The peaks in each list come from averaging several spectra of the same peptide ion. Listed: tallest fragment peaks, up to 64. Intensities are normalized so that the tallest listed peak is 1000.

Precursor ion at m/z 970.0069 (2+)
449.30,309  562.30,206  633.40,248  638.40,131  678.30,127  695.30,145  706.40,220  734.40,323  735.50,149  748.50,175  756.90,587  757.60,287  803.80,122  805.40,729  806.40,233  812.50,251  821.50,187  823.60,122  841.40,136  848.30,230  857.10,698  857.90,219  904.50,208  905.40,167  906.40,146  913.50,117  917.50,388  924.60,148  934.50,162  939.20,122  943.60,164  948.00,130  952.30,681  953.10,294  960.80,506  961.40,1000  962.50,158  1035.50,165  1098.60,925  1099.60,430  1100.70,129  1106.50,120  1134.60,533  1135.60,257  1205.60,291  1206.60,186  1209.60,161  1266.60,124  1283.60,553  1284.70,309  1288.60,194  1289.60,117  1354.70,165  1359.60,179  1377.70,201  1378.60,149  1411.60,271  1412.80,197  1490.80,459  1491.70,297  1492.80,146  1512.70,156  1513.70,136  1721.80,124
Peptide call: IIAETGAGQHGVATAIC(cam)AAK
Assignment confidence: high
Modified residues: carbamidomethylation on C17; Organism: Schizosaccharomyces pombe
Ion assignments:
ion	m/z
y11	1098.60
y8	805.40
y18++	857.10
y16++	756.90
y13	1283.60
b12	1134.60
parent-H2O++	960.80
b16	1490.80
y11 isotope	1099.60
y7	734.40
y4	449.30
y13 isotope	1284.70
b16 isotope	1491.70
b13	1205.60
y15	1411.60
b12 isotope	1135.60
y6	633.40
y8 isotope	806.40
y15++	706.40
y9	904.50
y5	562.30
b15	1377.70
b14-H2O	1288.60
y17++	821.50
b13 isotope	1206.60
y14	1354.70
b11	1035.50
y12-NH3	1209.60
y16	1512.70
b15 isotope	1378.60
y7 isotope	735.50
b8-H2O	695.30
y16 isotope	1513.70
b9	841.40
b7-H2O	638.40
y13-NH3	1266.60
b18	1721.80
y19++	913.50
b14-H2O isotope	1289.60

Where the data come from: The biological material was derived from Schizosaccharomyces pombe. Fragmentation = CID. Fragment tolerance: 0.5 m/z.